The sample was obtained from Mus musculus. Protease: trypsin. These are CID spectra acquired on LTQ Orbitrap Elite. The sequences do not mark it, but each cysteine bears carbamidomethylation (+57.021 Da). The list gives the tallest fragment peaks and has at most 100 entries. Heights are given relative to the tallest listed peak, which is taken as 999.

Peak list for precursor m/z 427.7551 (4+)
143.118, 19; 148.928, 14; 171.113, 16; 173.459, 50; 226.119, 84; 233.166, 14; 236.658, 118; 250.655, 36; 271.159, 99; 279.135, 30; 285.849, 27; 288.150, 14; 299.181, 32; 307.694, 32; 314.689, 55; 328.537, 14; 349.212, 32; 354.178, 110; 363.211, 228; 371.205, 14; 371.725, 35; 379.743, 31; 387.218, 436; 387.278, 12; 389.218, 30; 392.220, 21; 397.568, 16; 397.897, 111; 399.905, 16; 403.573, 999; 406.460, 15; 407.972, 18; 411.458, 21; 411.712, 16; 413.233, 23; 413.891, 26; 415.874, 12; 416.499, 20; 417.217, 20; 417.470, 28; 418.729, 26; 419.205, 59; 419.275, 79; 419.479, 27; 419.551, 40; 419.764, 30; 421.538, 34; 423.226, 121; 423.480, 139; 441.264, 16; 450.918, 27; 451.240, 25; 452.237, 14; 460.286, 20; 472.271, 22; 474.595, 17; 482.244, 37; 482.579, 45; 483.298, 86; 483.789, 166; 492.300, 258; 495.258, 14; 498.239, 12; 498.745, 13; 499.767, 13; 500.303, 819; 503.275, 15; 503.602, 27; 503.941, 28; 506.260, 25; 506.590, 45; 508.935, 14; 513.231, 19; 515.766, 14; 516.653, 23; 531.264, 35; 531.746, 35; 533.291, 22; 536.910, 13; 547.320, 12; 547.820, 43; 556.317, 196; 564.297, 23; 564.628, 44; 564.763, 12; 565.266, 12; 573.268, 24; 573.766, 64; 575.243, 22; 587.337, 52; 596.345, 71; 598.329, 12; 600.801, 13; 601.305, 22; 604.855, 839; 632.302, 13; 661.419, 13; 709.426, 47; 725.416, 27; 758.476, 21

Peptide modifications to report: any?
None.

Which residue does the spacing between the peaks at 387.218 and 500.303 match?
The gap equals 113.085 and corresponds to leucine or isoleucine (L/I), which has a residue mass of 113.084.

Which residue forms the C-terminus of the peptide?
Lysine (K).

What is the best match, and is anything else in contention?
RMVIPQQPPLTATKK - 98%

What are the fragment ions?
758.48 [y7], 379.74 [y7²⁺], 285.85 [y8³⁺], 492.30 [y9²⁺], 328.54 [y9³⁺], 604.86 [y11²⁺], 403.57 [y11³⁺], 441.26 [y12³⁺], 288.15 [b2], 387.22 [b3], 500.30 [b4], 250.66 [b4²⁺], 299.18 [b5²⁺], 725.42 [b6], 363.21 [b6²⁺], 483.30 [y9-H2O²⁺], 483.79 [y9-NH3²⁺], 547.32 [y10-H2O²⁺], 547.82 [y10-NH3²⁺], 596.35 [y11-NH3²⁺], 418.73 [b7-NH3²⁺], 226.12 [internal PQ], 354.18 [internal PQQ]

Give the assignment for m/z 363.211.
mz=363.211; ion=b6²⁺; description=the first 6 residues (RMVIPQ), charge 2+

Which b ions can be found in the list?
b2, b3, b4, b5 and b6.

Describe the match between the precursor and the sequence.
The theoretical m/z is 427.7539, which gives an error of +2.8 ppm.

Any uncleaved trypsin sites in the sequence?
missed=2; after R1 and K14.